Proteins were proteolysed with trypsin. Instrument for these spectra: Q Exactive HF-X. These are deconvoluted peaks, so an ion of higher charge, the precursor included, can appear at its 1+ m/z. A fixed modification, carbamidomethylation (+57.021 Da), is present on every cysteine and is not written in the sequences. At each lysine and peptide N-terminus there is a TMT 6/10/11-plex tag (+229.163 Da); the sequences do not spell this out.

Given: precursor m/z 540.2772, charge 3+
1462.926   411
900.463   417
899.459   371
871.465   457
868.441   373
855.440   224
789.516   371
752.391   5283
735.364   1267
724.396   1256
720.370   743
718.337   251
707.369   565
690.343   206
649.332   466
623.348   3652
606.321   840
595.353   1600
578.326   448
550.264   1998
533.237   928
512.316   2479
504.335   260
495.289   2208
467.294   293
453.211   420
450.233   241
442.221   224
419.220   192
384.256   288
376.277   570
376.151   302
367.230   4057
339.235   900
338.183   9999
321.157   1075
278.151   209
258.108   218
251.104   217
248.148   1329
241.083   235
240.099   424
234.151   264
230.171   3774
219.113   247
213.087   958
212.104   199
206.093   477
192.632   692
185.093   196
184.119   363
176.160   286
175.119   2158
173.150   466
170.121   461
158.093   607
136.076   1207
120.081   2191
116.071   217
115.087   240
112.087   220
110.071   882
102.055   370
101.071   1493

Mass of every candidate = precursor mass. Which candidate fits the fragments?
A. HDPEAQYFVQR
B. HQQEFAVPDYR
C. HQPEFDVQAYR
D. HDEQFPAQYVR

B.

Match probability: 99%
Marked peaks: {"y2": 338.183, "b4": 752.391, "b1": 367.230, "intact tag": 230.171, "b3": 623.348, "b2": 495.289, "F immonium": 120.081, "y1": 175.119, "y4": 550.264, "a3": 595.353, "Q immonium": 101.071, "b2²⁺": 248.148, "b4-NH3": 735.364, "a4": 724.396, "Y immonium": 136.076, "y2-NH3": 321.157, "int. PD": 213.087, "y4-NH3": 533.237, "a1": 339.235, "H immonium": 110.071, "b3-NH3": 606.321, "y6": 720.370, "y1-NH3": 158.093, "y5": 649.332, "a5": 871.465, "int. QE-H2O": 240.099, "y3": 453.211, "b5 M+1": 900.463, "b5": 899.459, "E immonium": 102.055, "b1²⁺": 184.119, "int. PDY": 376.151, "a2": 467.294, "int. FA": 219.113, "b5²⁺": 450.233, "R-NH3 immonium": 112.087, "int. QE": 258.108, "int. PD-CO": 185.093}